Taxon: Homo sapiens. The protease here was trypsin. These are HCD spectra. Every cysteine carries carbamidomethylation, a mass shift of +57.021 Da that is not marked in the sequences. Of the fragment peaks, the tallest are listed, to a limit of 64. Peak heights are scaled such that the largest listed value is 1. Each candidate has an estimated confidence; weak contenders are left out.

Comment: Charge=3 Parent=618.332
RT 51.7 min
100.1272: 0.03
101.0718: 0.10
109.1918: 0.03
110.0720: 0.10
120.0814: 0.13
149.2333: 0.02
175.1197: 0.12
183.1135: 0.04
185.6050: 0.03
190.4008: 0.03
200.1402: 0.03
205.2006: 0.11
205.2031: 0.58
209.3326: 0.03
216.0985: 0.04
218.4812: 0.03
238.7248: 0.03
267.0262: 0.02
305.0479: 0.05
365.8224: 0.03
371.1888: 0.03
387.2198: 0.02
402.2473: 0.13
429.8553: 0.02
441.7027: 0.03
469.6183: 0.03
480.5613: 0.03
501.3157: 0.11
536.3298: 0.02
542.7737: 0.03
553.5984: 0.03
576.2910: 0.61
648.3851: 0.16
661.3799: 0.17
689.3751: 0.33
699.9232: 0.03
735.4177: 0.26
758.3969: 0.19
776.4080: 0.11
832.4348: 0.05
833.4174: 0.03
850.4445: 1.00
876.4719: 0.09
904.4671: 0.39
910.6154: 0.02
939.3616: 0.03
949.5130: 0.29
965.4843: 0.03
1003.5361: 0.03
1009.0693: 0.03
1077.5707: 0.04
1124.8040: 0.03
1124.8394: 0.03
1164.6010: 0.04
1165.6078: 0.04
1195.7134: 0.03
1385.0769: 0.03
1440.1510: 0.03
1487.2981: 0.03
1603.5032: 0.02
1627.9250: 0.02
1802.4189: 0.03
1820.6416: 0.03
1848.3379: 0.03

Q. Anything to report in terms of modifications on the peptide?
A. Yes, it bears deamidation on N10.

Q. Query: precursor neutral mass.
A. Mass (neutral) 1851.974 Da, computed as (m/z − 1.00728) × 3.

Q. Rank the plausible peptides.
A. RFGTNISQVN(deam)SFVNLR [very strong]

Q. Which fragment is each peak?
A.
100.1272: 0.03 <?>
101.0718: 0.10 <imm Q>
109.1918: 0.03 <?>
110.0720: 0.10 <?>
120.0814: 0.13 <imm F>
149.2333: 0.02 <?>
175.1197: 0.12 <y1>
183.1135: 0.04 <?>
185.6050: 0.03 <?>
190.4008: 0.03 <?>
200.1402: 0.03 <?>
205.2006: 0.11 <?>
205.2031: 0.58 <?>
209.3326: 0.03 <?>
216.0985: 0.04 <internal TN>
218.4812: 0.03 <?>
238.7248: 0.03 <?>
267.0262: 0.02 <?>
305.0479: 0.05 <?>
365.8224: 0.03 <?>
371.1888: 0.03 <?>
387.2198: 0.02 <?>
402.2473: 0.13 <y3>
429.8553: 0.02 <?>
441.7027: 0.03 <?>
469.6183: 0.03 <?>
480.5613: 0.03 <?>
501.3157: 0.11 <y4>
536.3298: 0.02 <?>
542.7737: 0.03 <?>
553.5984: 0.03 <?>
576.2910: 0.61 <b5>
648.3851: 0.16 <y5>
661.3799: 0.17 <a6>
689.3751: 0.33 <b6>
699.9232: 0.03 <?>
735.4177: 0.26 <y6>
758.3969: 0.19 <b7-H2O>
776.4080: 0.11 <b7>
832.4348: 0.05 <y7-H2O>
833.4174: 0.03 <y7-NH3>
850.4445: 1.00 <y7>
876.4719: 0.09 <a8>
904.4671: 0.39 <b8>
910.6154: 0.02 <?>
939.3616: 0.03 <?>
949.5130: 0.29 <y8>
965.4843: 0.03 <?>
1003.5361: 0.03 <b9>
1009.0693: 0.03 <?>
1077.5707: 0.04 <y9>
1124.8040: 0.03 <?>
1124.8394: 0.03 <?>
1164.6010: 0.04 <y10>
1165.6078: 0.04 <y10 13C>
1195.7134: 0.03 <?>
1385.0769: 0.03 <?>
1440.1510: 0.03 <?>
1487.2981: 0.03 <?>
1603.5032: 0.02 <?>
1627.9250: 0.02 <?>
1802.4189: 0.03 <?>
1820.6416: 0.03 <?>
1848.3379: 0.03 <?>